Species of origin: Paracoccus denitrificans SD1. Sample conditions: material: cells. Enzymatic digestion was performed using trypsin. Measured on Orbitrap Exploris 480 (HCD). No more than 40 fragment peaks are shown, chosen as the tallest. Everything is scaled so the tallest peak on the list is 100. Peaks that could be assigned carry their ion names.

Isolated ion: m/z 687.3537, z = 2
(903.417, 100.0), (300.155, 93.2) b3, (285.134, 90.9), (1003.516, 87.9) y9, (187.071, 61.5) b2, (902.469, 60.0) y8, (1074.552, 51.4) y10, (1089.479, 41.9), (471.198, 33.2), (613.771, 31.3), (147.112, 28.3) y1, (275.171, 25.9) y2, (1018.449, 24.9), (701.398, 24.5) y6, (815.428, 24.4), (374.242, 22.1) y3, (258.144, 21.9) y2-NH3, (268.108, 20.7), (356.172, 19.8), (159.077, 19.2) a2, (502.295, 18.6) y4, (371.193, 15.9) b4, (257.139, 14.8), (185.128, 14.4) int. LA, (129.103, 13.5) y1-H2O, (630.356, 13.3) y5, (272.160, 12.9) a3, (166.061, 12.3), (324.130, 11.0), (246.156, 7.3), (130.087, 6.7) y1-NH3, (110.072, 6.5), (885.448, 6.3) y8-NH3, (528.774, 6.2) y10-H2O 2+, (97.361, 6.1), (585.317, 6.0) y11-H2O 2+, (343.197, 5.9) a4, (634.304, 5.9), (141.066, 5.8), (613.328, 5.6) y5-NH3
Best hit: GELATSNAQQVQK, 99%
Mass error: -1.3 ppm
Share of listed intensity explained: 58%
Bond coverage: 10 of 12
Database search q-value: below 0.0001
Source protein: 3-keto-5-aminohexanoate cleavage protein (Pden_0471, A1AZ89)
Neutral mass: 1372.693 Da
Order not shown by the fragments: G1-E2, S6-N7
Probable second peptide in the scan: FHADPSATGDEAR [z=2] - 246.156 is y2 | 285.134 is b2 | 356.172 is b3 | 471.198 is b4 | 903.417 is y9 | 1018.449 is y10 | 1089.479 is y11